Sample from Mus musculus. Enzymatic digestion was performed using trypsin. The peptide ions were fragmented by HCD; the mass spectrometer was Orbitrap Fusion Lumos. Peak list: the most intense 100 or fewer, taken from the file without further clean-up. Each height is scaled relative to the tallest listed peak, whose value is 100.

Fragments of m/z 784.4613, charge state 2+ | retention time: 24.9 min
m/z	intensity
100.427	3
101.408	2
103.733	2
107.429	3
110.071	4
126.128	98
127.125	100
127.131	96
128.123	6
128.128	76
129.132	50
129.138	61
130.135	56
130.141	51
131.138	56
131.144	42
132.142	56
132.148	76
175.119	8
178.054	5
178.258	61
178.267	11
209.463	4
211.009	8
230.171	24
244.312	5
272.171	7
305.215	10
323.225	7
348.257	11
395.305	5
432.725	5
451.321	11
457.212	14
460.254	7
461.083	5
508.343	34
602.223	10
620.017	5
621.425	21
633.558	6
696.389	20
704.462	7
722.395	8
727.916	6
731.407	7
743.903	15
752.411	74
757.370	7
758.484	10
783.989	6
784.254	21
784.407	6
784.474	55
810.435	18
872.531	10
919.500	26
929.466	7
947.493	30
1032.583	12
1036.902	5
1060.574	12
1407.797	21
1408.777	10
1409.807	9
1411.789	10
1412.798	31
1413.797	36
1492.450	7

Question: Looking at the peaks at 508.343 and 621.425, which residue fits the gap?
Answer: Observed 113.082, residue mass 113.084, matched to leucine or isoleucine (L/I).

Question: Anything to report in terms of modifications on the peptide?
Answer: Yes, it bears a TMTpro tag on the N-terminus and a TMTpro tag on K8.

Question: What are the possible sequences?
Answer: (+304.21)-LYDNHLGK(+304.21)
Posterior probability: 0.99

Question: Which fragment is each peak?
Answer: 110.071 -> immonium H, 126.128 -> tag reporter, 127.125 -> tag reporter, 127.131 -> tag reporter, 128.123 -> tag reporter, 128.128 -> tag reporter, 129.132 -> tag reporter, 129.138 -> tag reporter, 130.135 -> tag reporter, 130.141 -> tag reporter, 131.138 -> tag reporter, 131.144 -> tag reporter, 132.142 -> tag reporter, 132.148 -> tag reporter, 305.215 -> cleaved tag, 451.321 -> y1, 508.343 -> y2, 621.425 -> y3, 696.389 -> b3, 758.484 -> y4, 810.435 -> b4, 872.531 -> y5, 919.500 -> a5, 947.493 -> b5, 1032.583 -> a6, 1060.574 -> b6

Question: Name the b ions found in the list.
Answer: b3, b4, b5 and b6.

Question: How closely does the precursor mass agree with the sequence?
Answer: Calc. m/z 784.4580, error +4.2 ppm.